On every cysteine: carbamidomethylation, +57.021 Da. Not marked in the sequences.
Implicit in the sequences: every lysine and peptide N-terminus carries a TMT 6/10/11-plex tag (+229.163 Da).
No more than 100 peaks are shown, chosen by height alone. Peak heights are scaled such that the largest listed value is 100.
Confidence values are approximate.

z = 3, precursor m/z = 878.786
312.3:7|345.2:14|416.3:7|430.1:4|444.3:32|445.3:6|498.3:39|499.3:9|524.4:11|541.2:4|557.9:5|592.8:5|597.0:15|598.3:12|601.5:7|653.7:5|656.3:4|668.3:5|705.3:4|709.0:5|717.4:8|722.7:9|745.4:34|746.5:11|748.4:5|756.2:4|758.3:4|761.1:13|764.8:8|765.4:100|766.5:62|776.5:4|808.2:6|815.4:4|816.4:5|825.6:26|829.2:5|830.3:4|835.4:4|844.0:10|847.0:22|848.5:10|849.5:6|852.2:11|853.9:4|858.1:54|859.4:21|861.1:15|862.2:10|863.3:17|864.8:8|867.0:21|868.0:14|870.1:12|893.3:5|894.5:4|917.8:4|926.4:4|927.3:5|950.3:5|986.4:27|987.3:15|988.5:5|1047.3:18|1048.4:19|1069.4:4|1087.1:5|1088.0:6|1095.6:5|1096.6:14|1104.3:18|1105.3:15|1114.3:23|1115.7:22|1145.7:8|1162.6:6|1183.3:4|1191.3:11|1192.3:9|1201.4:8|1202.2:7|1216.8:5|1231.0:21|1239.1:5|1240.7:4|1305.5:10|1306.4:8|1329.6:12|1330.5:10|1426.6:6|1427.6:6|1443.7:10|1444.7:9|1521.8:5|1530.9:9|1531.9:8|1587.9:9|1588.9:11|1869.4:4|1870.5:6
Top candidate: DVPGFLQQSQNSGPGQPAVWHR, 0.99
Modified residues: only the fixed ones
Chemical formula: C114[13C]4H177N34[15N]O34
Calculated mass: 2633.3302 Da
Intensity explained: 60%
Backbone bonds with an ion: 20 of 21
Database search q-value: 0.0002
From protein: 26S proteasome non-ATPase regulatory subunit 13 (PSMD13, Q9UNM6)
Residues: 3-24
Protein's organism: Homo sapiens
Neutral mass: 2633.336 Da
Assignments:
b1	345.2
b2	444.3
b2 13C	445.3
y3	498.3
y3 13C	499.3
y9^2	524.4
b3	541.2
y4	597.0
b4	598.3
y5	668.3
b11^2	722.7
b5	745.4
b5 13C	746.5
y14^2	761.1
y6	765.4
y6 13C	766.5
b6	858.1
y7	893.3
b16-H2O^2	926.4
y8	950.3
b7	986.4
b7 13C	987.3
y9 or y19^2	1047.3
y10	1104.3
y10 13C	1105.3
b8	1114.3
y21^2	1145.7
y11	1191.3
y11 13C	1192.3
b9	1201.4
b9 13C	1202.2
b21^2	1231.0
y12	1305.5
y12 13C	1306.4
b10	1329.6
b10 13C	1330.5
b11-NH3	1426.6
b11	1443.7
b11 13C	1444.7
b13	1587.9
b13 13C	1588.9

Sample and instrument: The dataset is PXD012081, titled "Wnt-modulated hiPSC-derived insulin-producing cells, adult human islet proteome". The origin of the sample is Homo sapiens. The protein sample was treated with trypsin for digestion. Tandem mass spectra were obtained on Orbitrap Fusion by means of CID fragmentation. The fragment scans are low resolution (about ±0.5 m/z).